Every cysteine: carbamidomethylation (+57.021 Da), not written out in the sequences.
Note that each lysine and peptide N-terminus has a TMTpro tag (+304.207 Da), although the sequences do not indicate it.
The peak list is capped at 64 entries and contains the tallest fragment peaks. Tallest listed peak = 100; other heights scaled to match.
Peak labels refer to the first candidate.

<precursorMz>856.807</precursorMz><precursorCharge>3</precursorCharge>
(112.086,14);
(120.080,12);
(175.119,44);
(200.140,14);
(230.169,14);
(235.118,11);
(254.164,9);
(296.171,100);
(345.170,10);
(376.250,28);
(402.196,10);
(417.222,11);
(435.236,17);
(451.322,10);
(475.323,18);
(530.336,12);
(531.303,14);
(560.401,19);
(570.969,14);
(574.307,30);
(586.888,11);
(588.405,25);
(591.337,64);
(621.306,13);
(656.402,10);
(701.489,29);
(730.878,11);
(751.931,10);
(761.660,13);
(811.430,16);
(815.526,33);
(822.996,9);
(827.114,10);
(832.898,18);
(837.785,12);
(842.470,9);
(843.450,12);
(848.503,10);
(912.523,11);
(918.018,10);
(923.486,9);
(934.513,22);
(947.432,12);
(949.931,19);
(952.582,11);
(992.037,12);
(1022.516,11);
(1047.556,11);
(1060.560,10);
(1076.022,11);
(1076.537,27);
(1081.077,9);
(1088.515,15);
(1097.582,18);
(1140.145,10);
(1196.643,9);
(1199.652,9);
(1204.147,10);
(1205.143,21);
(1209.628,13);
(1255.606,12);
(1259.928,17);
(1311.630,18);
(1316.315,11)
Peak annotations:
ion	m/z
y1	175.12
y4	591.34
y4++	296.17
y18++	1047.56
b1	376.25
b2	475.32
b3	588.41
b4	701.49
b5	815.53
y4-NH3	574.31
y5-NH3++	345.17
y6-NH3++	402.20
y8-NH3	947.43
a3	560.40
internal PYR	417.22
imm. R-NH3	112.09
Interpretation: AVLLNLGTIELYGSNDPYRR
P(correct): 90%
Calculated monoisotopic mass: 2567.4032 Da
Matched intensity: 43%
Backbone bonds with an ion: 7 of 19
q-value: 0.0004
Organism: Homo sapiens
Observed mass: 2567.399 Da
Stretches of unproven order: L6-D16, P17-R19

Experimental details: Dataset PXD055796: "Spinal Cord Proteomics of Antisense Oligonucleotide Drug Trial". The analysed material came from Homo sapiens. Experimental condition: run type: fraction series; material: spinal cord tissue; extract: high-pH reversed-phase peptide fraction; fraction: 28. Digestion was done with trypsin. How were the spectra acquired? On Orbitrap Astral, using HCD.